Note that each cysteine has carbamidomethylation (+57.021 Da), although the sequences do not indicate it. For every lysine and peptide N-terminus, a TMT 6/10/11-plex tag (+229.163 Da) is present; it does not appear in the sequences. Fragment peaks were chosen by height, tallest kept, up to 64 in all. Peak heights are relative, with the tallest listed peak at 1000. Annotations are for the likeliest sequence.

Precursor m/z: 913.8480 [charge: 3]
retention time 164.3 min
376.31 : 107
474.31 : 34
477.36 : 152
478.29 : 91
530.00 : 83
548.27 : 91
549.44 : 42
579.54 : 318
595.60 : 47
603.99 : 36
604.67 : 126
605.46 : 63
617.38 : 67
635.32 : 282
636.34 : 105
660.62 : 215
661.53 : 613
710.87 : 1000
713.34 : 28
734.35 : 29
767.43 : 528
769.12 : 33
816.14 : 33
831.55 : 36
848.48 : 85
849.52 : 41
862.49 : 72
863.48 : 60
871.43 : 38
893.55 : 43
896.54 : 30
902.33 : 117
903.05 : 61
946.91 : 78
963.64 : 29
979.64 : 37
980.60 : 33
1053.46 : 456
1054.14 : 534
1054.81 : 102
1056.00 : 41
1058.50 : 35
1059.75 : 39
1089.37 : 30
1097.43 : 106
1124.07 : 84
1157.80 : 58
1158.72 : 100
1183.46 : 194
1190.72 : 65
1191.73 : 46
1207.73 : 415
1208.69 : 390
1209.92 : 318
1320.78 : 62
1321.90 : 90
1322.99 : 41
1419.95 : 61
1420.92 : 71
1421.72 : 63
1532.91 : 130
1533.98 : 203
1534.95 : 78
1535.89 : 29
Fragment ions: 710.87 (y11++ or b11++), 767.43 (b12++), 1053.46 (b17++), 1207.73 (y9+), 1208.69 (y9+ isotope), 579.54 (b9++), 635.32 (y4+), 660.62 (y10++ or b10++), 477.36 (y2+), 1532.91 (b12+), 604.67 (y9++), 376.31 (y1+), 636.34 (y4+ isotope), 548.27 (y3+), 848.48 (y6+), 530.00 (b8++), 862.49 (b6+), 617.38 (y4-H2O+), 1190.72 (y9-NH3+), 1157.80 (b9+), 1191.73 (y9-NH3+ isotope), 549.44 (y3+ isotope), 849.52 (y6+ isotope), 979.64 (y7+), 831.55 (y6-NH3+), 1058.50 (b8+), 734.35 (y5+)
Possible sequences:
#1 APLTSYPVVYVLPMMNVSATK [0.99]
Modifications: only the fixed ones
Chemical formula: C121[13C]8H209N25[15N]2O33S2
Monoisotopic mass: 2738.5157 Da
Share of listed intensity explained: 57%
Protein match: leucine--tRNA ligase (PAPYR_1880, A0ABQ8URH5)
Location: 398-418
Order taken from the database: A1-Y6, P7-V8, Y10-L12, P13-M14

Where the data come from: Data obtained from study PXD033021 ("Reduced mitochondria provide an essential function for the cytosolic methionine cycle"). The analysed material came from Paratrimastix pyriformis. Conditions of this sample: material: cells; tmt channels: differential centrifugation subcellular fractions (LOPIT). enzyme=trypsin. The peptide ions were fragmented by CID; the mass spectrometer was Orbitrap Fusion. Fragment tolerance: 0.5 m/z.